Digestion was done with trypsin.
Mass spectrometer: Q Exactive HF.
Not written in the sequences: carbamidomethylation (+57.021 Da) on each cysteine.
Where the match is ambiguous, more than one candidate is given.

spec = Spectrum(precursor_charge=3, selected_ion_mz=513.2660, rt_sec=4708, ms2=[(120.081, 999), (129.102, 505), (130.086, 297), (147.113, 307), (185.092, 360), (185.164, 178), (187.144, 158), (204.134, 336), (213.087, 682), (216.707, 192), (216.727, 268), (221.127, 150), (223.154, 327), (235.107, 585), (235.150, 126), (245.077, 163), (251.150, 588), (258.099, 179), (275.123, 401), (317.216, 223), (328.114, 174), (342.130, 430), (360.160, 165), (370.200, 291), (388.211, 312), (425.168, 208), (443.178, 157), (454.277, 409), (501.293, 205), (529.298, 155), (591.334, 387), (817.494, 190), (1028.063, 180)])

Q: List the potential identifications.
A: MPDETFLLHHLGK
How sure: confident, 99%
Not ruled out: nothing close

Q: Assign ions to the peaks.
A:
imm. F 120.08
y1-H2O+ 129.10
y1-NH3+ 130.09
y1+ 147.11
y2+ 204.13
y3+ 317.22
internal-PDE 342.13
internal-LHH 388.21
internal-PDET 443.18
y4+ 454.28
internal-LLHH 501.29
y5+ 591.33
y7+ 817.49